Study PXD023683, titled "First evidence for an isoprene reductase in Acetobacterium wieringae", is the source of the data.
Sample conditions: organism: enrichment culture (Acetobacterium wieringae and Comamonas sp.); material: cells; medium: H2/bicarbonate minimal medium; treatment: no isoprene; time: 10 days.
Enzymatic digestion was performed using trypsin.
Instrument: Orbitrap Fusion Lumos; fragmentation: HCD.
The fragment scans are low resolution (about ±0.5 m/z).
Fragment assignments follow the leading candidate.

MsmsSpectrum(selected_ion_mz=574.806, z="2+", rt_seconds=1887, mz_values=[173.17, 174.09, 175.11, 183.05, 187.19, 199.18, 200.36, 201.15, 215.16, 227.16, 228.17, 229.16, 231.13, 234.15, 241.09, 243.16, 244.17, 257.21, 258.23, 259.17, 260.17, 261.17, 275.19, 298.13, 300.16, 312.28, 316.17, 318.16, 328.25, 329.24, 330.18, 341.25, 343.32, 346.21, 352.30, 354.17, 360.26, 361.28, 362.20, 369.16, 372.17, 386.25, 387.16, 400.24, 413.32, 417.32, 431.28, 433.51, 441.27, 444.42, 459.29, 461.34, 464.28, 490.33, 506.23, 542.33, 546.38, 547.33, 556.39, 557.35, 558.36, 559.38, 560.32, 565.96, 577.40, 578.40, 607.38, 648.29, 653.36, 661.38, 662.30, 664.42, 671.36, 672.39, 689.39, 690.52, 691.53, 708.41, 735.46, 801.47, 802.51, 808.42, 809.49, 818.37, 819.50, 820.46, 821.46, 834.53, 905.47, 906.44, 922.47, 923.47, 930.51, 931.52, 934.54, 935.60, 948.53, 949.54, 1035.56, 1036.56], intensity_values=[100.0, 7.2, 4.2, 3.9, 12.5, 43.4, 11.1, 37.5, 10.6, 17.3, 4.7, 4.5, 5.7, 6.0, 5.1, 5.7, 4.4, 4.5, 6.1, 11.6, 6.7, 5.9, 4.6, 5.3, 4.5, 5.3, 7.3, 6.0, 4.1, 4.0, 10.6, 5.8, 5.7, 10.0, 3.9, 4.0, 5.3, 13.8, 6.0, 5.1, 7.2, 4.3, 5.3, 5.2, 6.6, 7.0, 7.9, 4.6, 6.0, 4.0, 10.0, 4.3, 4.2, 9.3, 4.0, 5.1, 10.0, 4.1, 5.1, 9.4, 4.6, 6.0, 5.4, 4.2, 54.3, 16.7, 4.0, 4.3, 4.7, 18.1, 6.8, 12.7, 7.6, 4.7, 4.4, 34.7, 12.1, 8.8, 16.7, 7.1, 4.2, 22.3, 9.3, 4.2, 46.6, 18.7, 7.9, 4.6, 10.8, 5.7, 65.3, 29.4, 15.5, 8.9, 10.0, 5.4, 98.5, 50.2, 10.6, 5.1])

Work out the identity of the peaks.
y_3 +TIK at 361.28, y_4 +E at 490.33, y_5 +S at 577.40, y_6 +I at 690.52, y_7 +E at 819.50, y_8 +E at 948.53, b_2 +SL at 201.15, b_3 +E at 330.18, b_4 +E at 459.29, y_3-H2O at 343.32, y_5-H2O at 559.38, y_7-H2O at 801.47, y_8-H2O at 930.51, b_3-H2O at 312.28, b_4-H2O at 441.27, a_2 at 173.17, a_4 at 431.28, y_5 isotope at 578.40, y_6 isotope at 691.53, y_7 isotope at 820.46, y_8 isotope at 949.54

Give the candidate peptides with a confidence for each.
SLEEISETIK [very high, 99%]

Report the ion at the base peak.
m/z: 173.17 | Ion: a_2 | Description: the first 2 residues (SL), charge 1+, minus CO

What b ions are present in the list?
b2, b3 and b4.

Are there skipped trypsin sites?
None present.

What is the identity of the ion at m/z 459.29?
The ion b_4 gives the peak at m/z 459.29; it corresponds to the first 4 residues (SLEE), charge 1+.